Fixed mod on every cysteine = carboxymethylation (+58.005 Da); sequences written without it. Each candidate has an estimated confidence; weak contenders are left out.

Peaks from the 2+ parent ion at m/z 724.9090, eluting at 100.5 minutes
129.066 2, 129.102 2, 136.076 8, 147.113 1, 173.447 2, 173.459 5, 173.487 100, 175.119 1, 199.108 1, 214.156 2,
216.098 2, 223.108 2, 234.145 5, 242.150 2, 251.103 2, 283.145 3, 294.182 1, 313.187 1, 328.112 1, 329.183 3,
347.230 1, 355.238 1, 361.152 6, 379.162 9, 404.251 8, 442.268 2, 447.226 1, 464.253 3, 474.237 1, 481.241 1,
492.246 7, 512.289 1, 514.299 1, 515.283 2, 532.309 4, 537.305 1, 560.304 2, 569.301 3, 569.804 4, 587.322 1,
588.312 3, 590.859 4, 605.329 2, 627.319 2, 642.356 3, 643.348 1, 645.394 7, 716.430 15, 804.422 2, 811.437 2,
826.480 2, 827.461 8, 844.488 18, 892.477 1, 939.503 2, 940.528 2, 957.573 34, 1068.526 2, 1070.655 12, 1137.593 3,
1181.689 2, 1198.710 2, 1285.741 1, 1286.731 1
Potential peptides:
- YSQILQALQGLSK, probability 0.99
Modifications: none | Molecular formula: C65H109N17O20 | Calculated mass: 1447.8035 Da | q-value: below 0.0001 | Residues the ladder does not order: none
Fragment ions: 129.102 [y1-H2O], 136.076 [Imm-Y], 147.113 [y1], 214.156 [internal QI-CO], 216.098 [internal SQ], 223.108 [a2], 234.145 [y2], 242.150 [internal QI], 251.103 [b2], 313.187 [internal LQA], 329.183 [internal SQI], 347.230 [y3], 361.152 [b3-H2O], 379.162 [b3], 404.251 [y4], 442.268 [internal SQIL], 464.253 [a4], 474.237 [b4-H2O], 492.246 [b4], 514.299 [y5-H2O], 515.283 [y5-NH3], 532.309 [y5], 587.322 [b5-H2O], 590.859 [y11-H2O++], 605.329 [b5], 645.394 [y6], 716.430 [y7], 804.422 [b7], 826.480 [y8-H2O], 827.461 [y8-NH3], 844.488 [y8], 957.573 [y9], 1070.655 [y10], 1181.689 [y11-NH3], 1198.710 [y11], 1285.741 [y12]

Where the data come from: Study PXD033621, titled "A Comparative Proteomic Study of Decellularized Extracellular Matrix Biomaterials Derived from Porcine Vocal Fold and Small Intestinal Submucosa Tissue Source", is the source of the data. Taxonomy: Sus scrofa. Recorded for this sample: material: vocal fold; treatment: decellularized. The enzyme used for digestion was trypsin. Instrument | Orbitrap Fusion.